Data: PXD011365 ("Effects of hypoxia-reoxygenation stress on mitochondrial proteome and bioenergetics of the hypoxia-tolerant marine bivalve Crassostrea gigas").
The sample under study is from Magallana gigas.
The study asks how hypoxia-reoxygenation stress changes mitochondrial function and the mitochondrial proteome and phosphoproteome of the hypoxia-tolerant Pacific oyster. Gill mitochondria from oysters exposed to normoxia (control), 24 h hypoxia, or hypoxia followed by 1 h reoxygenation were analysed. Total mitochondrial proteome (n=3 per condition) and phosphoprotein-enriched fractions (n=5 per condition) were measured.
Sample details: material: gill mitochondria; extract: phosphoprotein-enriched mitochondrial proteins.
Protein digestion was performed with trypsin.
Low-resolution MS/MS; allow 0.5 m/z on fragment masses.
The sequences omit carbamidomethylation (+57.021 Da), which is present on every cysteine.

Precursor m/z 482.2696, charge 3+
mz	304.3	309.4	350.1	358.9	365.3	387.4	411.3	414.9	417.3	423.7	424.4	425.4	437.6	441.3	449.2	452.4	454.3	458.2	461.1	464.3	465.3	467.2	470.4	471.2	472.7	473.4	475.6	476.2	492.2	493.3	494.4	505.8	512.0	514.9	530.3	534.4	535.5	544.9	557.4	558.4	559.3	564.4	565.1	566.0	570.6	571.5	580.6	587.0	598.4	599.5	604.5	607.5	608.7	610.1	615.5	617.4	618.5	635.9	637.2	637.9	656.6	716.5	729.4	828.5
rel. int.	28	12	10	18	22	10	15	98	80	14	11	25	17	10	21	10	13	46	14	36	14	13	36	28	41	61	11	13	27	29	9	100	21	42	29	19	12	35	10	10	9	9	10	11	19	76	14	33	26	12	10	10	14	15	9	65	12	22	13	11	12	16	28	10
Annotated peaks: 505.8 b10-H2O 2+, 414.9 b8 2+, 417.3 y3, 571.5 b11 2+, 617.4 y5, 458.2 b9 2+, 514.9 b10 2+, 530.3 y4, 304.3 y2, 729.4 b7, 598.4 b6, 635.9 b12 2+ or y12-H2O 2+, 365.3 b7 2+, 358.9 y6 2+, 716.5 y6, 618.5 y5 isotope, 599.5 b6 isotope, 424.4 y7 2+, 828.5 b8
Candidate peptides:
#1 RPSVSAMVSILER, probability 99%
Chemical formula: C61H109N19O19S
Error: +0.1 ppm
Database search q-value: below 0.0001
Order not shown by the fragments: R1-A6, E12-R13